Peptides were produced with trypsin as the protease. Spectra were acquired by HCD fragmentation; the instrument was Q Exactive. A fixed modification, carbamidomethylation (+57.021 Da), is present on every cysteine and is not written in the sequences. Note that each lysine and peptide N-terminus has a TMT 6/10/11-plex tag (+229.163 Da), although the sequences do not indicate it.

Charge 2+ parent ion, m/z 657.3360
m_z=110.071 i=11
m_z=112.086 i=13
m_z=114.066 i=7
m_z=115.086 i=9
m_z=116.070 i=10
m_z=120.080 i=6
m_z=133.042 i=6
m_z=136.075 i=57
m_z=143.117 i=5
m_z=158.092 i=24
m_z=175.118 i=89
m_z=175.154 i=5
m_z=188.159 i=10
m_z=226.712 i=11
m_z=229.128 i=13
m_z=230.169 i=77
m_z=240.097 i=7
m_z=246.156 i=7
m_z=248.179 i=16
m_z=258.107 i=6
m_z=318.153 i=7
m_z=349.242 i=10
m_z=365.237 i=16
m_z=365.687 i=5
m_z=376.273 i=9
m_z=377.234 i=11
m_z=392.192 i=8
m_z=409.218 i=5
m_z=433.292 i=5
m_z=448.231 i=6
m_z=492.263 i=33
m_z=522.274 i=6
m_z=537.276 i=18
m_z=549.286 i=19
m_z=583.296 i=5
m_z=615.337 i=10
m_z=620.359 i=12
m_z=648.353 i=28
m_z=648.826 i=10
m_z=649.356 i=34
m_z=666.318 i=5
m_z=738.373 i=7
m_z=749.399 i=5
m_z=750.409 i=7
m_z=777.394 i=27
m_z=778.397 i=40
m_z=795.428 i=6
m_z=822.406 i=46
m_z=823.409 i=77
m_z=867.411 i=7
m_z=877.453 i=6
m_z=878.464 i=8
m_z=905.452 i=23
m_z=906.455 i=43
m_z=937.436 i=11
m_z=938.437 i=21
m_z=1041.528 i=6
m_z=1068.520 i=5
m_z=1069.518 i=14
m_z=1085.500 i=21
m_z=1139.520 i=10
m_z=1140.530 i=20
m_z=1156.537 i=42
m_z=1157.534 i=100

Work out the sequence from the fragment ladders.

Precursor at m/z 657.3360 and 2+, hence neutral mass 1312.657 Da.

y-ion series, C-terminus onward, starting at 19.018 (water plus a proton):
y1 175.118: +156.100 = R
y2 246.156: +71.038 = A
y3 409.218: +163.062 = Y
y4 537.276: +128.058 = Q
y5 666.318: +129.042 = E
y? 822.406: +156.088 = a gap, perhaps R, or G + V
y? 937.436: +115.030 = D
End of the y ladder to MH+: 376.23 = F with the terminal +229.16

The b series is read from the N-terminus and starts from a proton (1.007):
b1 377.234: +376.227 = F with the terminal +229.16
b2 492.263: +115.029 = D
b3 549.286: +57.023 = G
b4 648.353: +99.067 = V
b5 777.394: +129.041 = E
b6 905.452: +128.058 = Q
b7 1068.520: +163.068 = Y
The whole peptide (MH+ - H2O) lies 227.13 above the last b ion, matching a gap, perhaps A + R, or L/I + N, or Q + V

The match is FDGVEQYAR (calculated mass 1312.661 Da).

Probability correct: 0.99
Peak identities: 112.086 (Imm-R-NH3); 120.080 (Imm-F); 136.075 (Imm-Y); 158.092 (y1-NH3); 175.118 (y1); 229.128 (y2-NH3); 230.169 (whole tag); 246.156 (y2); 349.242 (a1); 377.234 (b1); 392.192 (y3-NH3); 409.218 (y3); 492.263 (b2); 537.276 (y4); 549.286 (b3); 620.359 (a4); 648.353 (b4); 648.826 (prec-NH3²⁺); 666.318 (y5); 749.399 (a5); 777.394 (b5); 822.406 (y7); 877.453 (a6); 905.452 (b6); 937.436 (y8); 1068.520 (b7)